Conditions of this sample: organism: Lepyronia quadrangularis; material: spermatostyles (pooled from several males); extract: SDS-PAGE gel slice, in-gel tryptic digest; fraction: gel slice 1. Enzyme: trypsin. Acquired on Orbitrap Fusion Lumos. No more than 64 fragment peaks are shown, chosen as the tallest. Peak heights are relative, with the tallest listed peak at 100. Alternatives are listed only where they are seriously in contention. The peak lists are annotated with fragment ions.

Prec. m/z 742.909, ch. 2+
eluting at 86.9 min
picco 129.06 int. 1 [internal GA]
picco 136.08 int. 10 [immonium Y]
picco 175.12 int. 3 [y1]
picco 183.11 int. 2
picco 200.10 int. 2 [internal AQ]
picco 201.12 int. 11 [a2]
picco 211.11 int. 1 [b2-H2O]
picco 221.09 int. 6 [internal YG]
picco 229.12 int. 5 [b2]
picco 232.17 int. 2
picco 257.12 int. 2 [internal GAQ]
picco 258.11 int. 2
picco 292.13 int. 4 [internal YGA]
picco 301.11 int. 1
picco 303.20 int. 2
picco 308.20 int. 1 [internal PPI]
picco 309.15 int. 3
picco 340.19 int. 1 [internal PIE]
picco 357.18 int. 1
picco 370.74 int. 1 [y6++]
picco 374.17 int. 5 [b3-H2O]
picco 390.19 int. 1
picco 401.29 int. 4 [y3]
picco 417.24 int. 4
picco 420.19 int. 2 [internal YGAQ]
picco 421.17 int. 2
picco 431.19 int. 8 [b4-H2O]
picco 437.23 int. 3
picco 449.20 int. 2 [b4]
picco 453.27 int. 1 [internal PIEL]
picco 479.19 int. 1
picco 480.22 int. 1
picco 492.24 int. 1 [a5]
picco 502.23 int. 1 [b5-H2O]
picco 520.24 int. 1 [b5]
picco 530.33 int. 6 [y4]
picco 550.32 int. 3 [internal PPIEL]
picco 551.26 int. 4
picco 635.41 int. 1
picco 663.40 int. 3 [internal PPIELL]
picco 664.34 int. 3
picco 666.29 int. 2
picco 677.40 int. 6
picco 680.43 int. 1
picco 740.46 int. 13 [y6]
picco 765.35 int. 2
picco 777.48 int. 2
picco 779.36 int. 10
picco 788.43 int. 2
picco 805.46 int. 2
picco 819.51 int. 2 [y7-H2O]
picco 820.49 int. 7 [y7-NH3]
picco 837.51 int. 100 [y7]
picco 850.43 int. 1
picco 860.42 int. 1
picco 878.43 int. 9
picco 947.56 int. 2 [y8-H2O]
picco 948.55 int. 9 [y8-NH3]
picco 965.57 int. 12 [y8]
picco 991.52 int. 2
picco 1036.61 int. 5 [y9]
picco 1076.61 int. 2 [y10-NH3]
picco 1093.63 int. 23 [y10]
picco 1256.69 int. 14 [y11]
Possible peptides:
1. EVYGAQPPIELLR - 0.99
Molecular formula: C68H109N17O20; Calculated mass: 1483.8035 Da; Matched intensity: 79%; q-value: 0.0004; Protein: AAA+ ATPase domain-containing protein (g.20111, A0A1B6F6A7); Neutral mass: 1483.803 Da; Residues whose order the peaks leave open: E1-V2, P8-I9